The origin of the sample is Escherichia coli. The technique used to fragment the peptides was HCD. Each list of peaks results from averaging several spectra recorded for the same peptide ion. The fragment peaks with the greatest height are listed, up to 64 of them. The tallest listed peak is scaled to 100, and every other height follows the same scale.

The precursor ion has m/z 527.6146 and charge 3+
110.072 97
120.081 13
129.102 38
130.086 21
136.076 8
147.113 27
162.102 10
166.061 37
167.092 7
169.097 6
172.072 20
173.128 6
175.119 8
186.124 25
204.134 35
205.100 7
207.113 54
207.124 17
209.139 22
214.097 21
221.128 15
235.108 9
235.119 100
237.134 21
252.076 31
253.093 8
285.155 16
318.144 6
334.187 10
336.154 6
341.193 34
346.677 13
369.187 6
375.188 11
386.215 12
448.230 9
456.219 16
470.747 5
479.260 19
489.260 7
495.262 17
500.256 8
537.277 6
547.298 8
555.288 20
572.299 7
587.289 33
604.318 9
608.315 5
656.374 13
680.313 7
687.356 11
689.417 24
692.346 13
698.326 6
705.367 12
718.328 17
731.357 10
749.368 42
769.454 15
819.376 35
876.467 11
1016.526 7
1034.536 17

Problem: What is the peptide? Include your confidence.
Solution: PHVNVGTI(me)GHVDHGK
How sure: firm, 99%

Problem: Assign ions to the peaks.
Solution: immonium H at 110.072, y1-H2O at 129.102, y1-NH3 at 130.086, y1 at 147.113, y2-H2O at 186.124, y2 at 204.134, a2 at 207.124, int. HV-CO at 209.139, b2 at 235.119, int. HV at 237.134, int. DH at 253.093, b3 at 334.187, y3 at 341.193, y6^2 at 346.677, y7^2 at 375.188, b4 at 448.230, y4 at 456.219, y9^2 at 489.260, y14^3 at 495.262, y5-H2O at 537.277, b5 at 547.298, y5 at 555.288, b6-NH3 at 587.289, b6 at 604.318, b7-H2O at 687.356, y6 at 692.346, b7 at 705.367, y7-H2O at 731.357, y7 at 749.368, y8 at 876.467, y10-H2O at 1016.526, y10 at 1034.536